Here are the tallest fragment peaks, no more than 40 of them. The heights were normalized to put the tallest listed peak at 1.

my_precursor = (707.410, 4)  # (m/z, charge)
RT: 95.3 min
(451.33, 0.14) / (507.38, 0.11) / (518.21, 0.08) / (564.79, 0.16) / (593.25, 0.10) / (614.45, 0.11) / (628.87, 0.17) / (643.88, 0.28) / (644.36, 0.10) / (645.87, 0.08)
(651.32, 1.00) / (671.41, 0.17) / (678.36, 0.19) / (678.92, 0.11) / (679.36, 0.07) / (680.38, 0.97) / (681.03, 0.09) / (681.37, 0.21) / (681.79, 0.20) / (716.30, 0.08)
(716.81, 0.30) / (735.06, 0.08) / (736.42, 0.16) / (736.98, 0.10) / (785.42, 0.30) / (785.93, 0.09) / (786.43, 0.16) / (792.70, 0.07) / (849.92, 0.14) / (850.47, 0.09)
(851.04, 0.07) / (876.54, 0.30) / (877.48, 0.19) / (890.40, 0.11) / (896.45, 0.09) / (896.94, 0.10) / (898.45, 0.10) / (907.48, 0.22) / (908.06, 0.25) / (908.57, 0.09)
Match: [TMTpro]-FLDPVHDGAVLPILHLNGYK[TMTpro]
Match confidence: 99%
Modifications: a TMTpro tag on the N-terminus and a TMTpro tag on K20; Elemental formula: C121[13C]14H210N28[15N]4O33; Calculated mass: 2825.6089 Da; Backbone bonds with an ion: 13 of 19; Protein's organism: Streptomyces formicae; Residues whose order the peaks leave open: F1-D3, P4-V5, G8-A9, P12-L14
Ion assignments: 451.33 -> y1 | 507.38 -> b6^2 | 564.79 -> b7^2 | 614.45 -> y2 | 628.87 -> b9^2 | 651.32 -> y15^3 | 671.41 -> y3 | 678.36 -> b10^2 | 680.38 -> b3 | 735.06 -> b11^2 | 736.42 -> y10^2 | 785.42 -> y4 | 785.93 -> y11^2 | 849.92 -> y13^2 | 876.54 -> b5 | 877.48 -> b5 iso1 | 896.45 -> b14^2 | 898.45 -> y5 | 907.48 -> y14^2

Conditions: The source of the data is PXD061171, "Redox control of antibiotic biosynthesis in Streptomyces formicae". Species sampled: Streptomyces formicae. Conditions of this sample: material: whole-cell biomass; medium: SFM agar; time: 5 days growth. Cleavage enzyme: trypsin. The fragmentation method was CID, and the measurements were made on Orbitrap Eclipse. Fragments were measured at unit resolution, so match them within 0.5 m/z.